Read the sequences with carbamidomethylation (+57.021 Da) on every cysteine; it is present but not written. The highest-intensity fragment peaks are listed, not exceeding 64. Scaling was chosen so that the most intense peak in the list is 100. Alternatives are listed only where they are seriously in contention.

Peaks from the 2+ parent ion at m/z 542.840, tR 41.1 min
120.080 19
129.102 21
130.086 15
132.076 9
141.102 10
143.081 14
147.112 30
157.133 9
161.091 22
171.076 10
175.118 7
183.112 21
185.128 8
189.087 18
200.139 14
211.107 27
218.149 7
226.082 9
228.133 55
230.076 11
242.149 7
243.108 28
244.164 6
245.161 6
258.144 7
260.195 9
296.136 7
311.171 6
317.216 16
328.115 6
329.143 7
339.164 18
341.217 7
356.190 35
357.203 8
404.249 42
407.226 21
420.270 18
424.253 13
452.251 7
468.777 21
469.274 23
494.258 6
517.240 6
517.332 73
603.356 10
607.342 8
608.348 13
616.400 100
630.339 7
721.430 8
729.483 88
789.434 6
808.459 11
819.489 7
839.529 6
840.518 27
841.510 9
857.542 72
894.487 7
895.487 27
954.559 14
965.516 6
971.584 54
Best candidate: INQLVLSGLK
Probability correct: 99%
Modifications: none
Formula: C49H89N13O14
Calculated monoisotopic mass: 1083.6652 Da
Matched intensity: 68%
Backbone bonds with an ion: 9 of 9
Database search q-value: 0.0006
Protein: MHD domain-containing protein (apm-3, Q20736)
Position in protein: 375-384
Peak identities:
616.400 y6+
729.483 y7+
517.332 y5+
857.542 y8+
228.133 b2+
971.584 y9+
404.249 y4+
356.190 b3+
147.112 y1+
243.108 int NQ
840.518 y8-NH3+
211.107 b2-NH3+
469.274 b4+
129.102 y1-H2O+
420.270 y8-H2O++
339.164 b3-NH3+
317.216 y3+
130.086 y1-NH3+
200.139 a2+
954.559 y9-NH3+
808.459 b8-NH3+
260.195 y2+
341.217 int QLV
452.251 b4-NH3+
258.144 int LSG
242.149 int QL
839.529 y8-H2O+

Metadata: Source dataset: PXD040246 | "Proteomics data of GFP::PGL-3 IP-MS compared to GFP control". The material is from Caenorhabditis elegans. Recorded for this sample: material: embryos; treatment: heat stress (26 °C); extract: GFP-Trap immunoprecipitation. The enzyme used for digestion was trypsin. Recorded with HCD fragmentation (instrument: Orbitrap Exploris 480).